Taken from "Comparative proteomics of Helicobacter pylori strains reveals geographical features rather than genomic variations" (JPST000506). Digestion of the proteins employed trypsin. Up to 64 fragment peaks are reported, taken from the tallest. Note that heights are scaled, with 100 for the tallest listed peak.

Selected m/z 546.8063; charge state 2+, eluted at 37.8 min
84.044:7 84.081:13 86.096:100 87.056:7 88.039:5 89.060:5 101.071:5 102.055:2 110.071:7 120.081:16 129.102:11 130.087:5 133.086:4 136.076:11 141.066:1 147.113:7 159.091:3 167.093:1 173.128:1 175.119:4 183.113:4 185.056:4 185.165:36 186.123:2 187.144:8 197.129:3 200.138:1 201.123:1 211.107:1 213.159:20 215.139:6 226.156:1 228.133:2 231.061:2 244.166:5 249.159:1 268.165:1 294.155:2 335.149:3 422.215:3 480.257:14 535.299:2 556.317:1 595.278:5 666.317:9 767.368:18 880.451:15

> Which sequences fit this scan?
LVITADGTFR [near certain, 99%]

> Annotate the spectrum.
86.096 [imm. L/I], 185.165 [a2], 213.159 [b2], 767.368 [y7], 120.081 [imm. F], 880.451 [y8], 480.257 [y4], 666.317 [y6], 187.144 [int. IT-CO], 215.139 [int. IT], 88.039 [imm. D], 595.278 [y5], 175.119 [y1], 197.129 [int. IT-H2O]

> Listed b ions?
b2.

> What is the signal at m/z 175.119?
m/z 175.119 corresponds to y1, i.e. the last residue (R), charge 1+.

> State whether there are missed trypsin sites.
No, none.